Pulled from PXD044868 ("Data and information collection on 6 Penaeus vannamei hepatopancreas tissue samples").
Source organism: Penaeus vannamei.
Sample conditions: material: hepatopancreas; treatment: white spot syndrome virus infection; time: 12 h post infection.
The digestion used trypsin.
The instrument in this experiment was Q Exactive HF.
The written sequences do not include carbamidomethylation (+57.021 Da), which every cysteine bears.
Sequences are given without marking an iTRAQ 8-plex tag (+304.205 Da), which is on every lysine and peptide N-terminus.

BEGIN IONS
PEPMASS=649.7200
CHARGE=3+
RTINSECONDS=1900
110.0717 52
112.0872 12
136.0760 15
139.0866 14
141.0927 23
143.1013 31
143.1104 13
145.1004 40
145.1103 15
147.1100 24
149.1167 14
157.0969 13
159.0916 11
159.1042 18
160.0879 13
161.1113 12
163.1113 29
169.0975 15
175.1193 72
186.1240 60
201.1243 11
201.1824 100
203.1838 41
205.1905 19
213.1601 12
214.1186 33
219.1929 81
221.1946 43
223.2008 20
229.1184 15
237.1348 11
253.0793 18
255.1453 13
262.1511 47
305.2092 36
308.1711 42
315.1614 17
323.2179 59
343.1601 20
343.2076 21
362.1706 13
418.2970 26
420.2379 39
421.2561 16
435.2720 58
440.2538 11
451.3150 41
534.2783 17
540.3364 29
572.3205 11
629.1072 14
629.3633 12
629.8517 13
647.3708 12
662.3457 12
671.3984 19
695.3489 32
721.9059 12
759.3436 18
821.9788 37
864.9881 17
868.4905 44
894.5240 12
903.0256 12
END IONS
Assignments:
immonium R-NH3 112.0872
y1 175.1193
y2-NH3 255.1453
y3 343.2076
b1 420.2379
b2 534.2783
b4++ 540.3364
b3-H2O 629.3633
b3 647.3708
y8 868.4905
Hits:
1. DNIKPSLVEAPR | secure
Formula: C72[13C]14H147N23[15N]2O25
Calculated monoisotopic mass: 1946.1410 Da
Bond coverage: 6 of 11
Protein match: Peptidyl-glycine alpha-amidating monooxygenase (C7M84_013243, A0A3R7PEN0)
Location: 388-399
Observed mass: 1946.138 Da